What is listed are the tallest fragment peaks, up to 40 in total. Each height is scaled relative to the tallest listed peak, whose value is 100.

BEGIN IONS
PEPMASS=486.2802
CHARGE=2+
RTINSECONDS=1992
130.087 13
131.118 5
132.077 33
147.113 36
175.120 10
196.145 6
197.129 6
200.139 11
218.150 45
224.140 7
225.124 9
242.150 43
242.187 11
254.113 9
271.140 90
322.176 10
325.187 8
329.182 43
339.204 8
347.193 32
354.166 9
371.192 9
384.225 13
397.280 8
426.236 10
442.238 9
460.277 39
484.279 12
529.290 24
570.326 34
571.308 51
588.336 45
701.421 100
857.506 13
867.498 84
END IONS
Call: NK(fo)IQLEAK (confidence 70%); (fo)-NKIQLEAK (confidence 20%)
Marked peaks (top candidate):
130.087: y1-NH3
147.113: y1
200.139: y2-H2O
218.150: y2
242.150: int IQ
254.113: b2-NH3
271.140: b2
329.182: y3-H2O
347.193: y3
371.192: int QLE
384.225: b3
460.277: y4
484.279: int IQLE
570.326: y5-H2O
571.308: y5-NH3
588.336: y5
701.421: y6
857.506: y7

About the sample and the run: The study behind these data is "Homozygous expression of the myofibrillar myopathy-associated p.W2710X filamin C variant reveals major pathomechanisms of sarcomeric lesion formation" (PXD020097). The sample was obtained from Mus musculus. Protease for the digest: trypsin. The mass spectrometer used for acquisition was Q Exactive.